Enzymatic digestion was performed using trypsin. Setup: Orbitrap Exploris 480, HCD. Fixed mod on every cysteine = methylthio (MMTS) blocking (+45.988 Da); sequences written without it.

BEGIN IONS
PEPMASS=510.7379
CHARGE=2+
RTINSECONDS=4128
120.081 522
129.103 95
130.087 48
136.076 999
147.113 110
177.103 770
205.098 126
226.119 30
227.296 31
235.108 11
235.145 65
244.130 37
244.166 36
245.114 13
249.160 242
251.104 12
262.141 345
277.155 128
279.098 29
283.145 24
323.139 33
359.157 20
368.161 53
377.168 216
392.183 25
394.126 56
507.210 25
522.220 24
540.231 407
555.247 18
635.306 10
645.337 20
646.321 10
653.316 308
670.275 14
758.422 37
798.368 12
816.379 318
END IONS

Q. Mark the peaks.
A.
- y1 +K, 147.113
- y2 +D, 262.141
- y3 +D, 377.168
- y4 +Y, 540.231
- y5 +L, 653.316
- y6 +Y, 816.379
- b2 +GF, 205.098
- b3 +Y, 368.161
- y1-H2O, 129.103
- y1-NH3, 130.087
- y2-H2O, 244.130
- y2-NH3, 245.114
- y3-H2O, 359.157
- y4-H2O, 522.220
- y5-H2O, 635.306
- y6-H2O, 798.368
- a2, 177.103
- int(YL-CO), 249.160
- int(YD-CO), 251.104
- int(YL), 277.155
- int(YD), 279.098
- int(LYD), 392.183
- int(YDD), 394.126
- int(LYDD), 507.210
- int(YLYD), 555.247
- F immonium, 120.081
- Y immonium, 136.076

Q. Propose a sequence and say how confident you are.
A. {"GFYLYDDK": "99%"}

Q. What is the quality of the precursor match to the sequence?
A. Error +1.2 ppm vs. calculated m/z 510.7373.